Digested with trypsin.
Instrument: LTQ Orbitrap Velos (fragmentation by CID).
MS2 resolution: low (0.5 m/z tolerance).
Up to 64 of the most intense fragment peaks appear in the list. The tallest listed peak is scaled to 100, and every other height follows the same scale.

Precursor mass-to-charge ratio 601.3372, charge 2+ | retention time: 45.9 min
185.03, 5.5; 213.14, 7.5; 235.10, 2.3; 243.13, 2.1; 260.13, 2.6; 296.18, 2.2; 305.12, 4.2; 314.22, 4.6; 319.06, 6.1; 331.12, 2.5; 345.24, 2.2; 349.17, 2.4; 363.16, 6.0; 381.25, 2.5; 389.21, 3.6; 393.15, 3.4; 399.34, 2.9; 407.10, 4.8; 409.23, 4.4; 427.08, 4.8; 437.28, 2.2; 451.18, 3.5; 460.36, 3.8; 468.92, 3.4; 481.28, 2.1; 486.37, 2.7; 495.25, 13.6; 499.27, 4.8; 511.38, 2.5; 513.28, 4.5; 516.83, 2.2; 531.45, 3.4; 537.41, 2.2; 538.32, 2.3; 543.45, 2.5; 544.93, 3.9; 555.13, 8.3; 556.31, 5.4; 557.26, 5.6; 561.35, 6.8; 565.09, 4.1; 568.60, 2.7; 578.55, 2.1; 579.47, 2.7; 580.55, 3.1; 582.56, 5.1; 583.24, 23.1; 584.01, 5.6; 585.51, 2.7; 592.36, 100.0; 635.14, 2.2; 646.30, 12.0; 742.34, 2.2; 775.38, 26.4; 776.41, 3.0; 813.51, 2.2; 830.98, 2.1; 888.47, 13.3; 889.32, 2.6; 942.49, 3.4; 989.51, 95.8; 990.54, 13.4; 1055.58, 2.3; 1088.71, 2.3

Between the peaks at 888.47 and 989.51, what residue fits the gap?
The two peaks differ by 101.04; this matches threonine (T), residue mass 101.05.

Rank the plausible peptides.
IVTIEDAAELK
Confidence in the match: high, 99%

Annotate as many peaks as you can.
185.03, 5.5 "?"; 213.14, 7.5 "b2"; 235.10, 2.3 "?"; 243.13, 2.1 "y2-NH3"; 260.13, 2.6 "y2"; 296.18, 2.2 "b3-H2O"; 305.12, 4.2 "?"; 314.22, 4.6 "b3"; 319.06, 6.1 "?"; 331.12, 2.5 "?"; 345.24, 2.2 "?"; 349.17, 2.4 "?"; 363.16, 6.0 "?"; 381.25, 2.5 "?"; 389.21, 3.6 "y3"; 393.15, 3.4 "?"; 399.34, 2.9 "a4"; 407.10, 4.8 "?"; 409.23, 4.4 "b4-H2O"; 427.08, 4.8 "?"; 437.28, 2.2 "?"; 451.18, 3.5 "?"; 460.36, 3.8 "y4"; 468.92, 3.4 "?"; 481.28, 2.1 "?"; 486.37, 2.7 "?"; 495.25, 13.6 "y9^2+"; 499.27, 4.8 "?"; 511.38, 2.5 "?"; 513.28, 4.5 "y5-H2O"; 516.83, 2.2 "?"; 531.45, 3.4 "?"; 537.41, 2.2 "?"; 538.32, 2.3 "b5-H2O"; 543.45, 2.5 "?"; 544.93, 3.9 "?"; 555.13, 8.3 "?"; 556.31, 5.4 "?"; 557.26, 5.6 "?"; 561.35, 6.8 "?"; 565.09, 4.1 "?"; 568.60, 2.7 "?"; 578.55, 2.1 "?"; 579.47, 2.7 "?"; 580.55, 3.1 "?"; 582.56, 5.1 "?"; 583.24, 23.1 "?"; 584.01, 5.6 "?"; 585.51, 2.7 "?"; 592.36, 100.0 "precursor-H2O^2+"; 635.14, 2.2 "?"; 646.30, 12.0 "y6"; 742.34, 2.2 "b7"; 775.38, 26.4 "y7"; 776.41, 3.0 "y7 isotope"; 813.51, 2.2 "b8"; 830.98, 2.1 "?"; 888.47, 13.3 "y8"; 889.32, 2.6 "y8 isotope"; 942.49, 3.4 "b9"; 989.51, 95.8 "y9"; 990.54, 13.4 "y9 isotope"; 1055.58, 2.3 "b10"; 1088.71, 2.3 "?"

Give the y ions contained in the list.
y2, y3, y4, y6, y7, y8 and y9.

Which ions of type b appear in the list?
b2, b3, b7, b8, b9 and b10.

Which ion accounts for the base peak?
The peak at m/z 592.36 is the ion precursor-H2O^2+, which here means the whole peptide after loss of water.

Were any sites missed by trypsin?
None were missed.